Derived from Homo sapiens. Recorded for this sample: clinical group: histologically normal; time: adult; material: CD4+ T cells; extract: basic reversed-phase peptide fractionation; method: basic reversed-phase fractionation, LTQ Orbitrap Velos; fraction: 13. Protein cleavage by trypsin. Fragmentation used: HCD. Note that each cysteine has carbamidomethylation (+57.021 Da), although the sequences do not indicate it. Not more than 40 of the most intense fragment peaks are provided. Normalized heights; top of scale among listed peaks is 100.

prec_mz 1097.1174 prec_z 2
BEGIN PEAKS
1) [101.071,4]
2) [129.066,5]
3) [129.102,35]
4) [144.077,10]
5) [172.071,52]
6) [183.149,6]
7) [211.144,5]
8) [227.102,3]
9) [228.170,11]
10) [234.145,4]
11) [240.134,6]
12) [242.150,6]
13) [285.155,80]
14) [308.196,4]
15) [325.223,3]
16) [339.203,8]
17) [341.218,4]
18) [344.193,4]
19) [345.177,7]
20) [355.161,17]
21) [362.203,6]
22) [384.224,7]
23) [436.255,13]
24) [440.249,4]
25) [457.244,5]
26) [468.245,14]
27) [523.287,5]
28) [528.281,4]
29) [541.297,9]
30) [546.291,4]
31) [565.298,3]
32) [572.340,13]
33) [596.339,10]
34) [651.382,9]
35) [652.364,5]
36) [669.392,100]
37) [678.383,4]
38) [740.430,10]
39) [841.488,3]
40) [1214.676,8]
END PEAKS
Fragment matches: 234.145 (y2 +SK), 362.203 (y3 +Q), 572.340 (y5 +PL), 669.392 (y6 +P), 740.430 (y7 +A), 1214.676 (y11), 172.071 (b1 +[Carbamyl]-Q), 285.155 (b2 +L), 384.224 (b3 +V), 129.102 (y1-H2O), 344.193 (y3-H2O), 345.177 (y3-NH3), 651.382 (y6-H2O), 652.364 (y6-NH3), 144.077 (a1), 183.149 (internal LP-CO), 211.144 (internal LP), 227.102 (internal PE), 228.170 (internal VK), 242.150 (internal QL), 308.196 (internal PPL), 325.223 (internal VKP), 339.203 (internal QLP), 355.161 (internal PEQ), 436.255 (internal PPLQ), 468.245 (internal PEQL), 523.287 (internal PPLQS), 546.291 (internal PIYTA), 565.298 (internal PEQLP), 678.383 (internal PEQLPI), 101.071 (immonium Q)
Peptide call: [Carbamyl]-QLVKPEQLPIYTAPPLQSK, probability 0.99
Formula: C101H165N25O29
Precursor mass error: -0.1 ppm
Explained intensity: 90%
Organism: Homo sapiens
Measured neutral mass: 2192.220 Da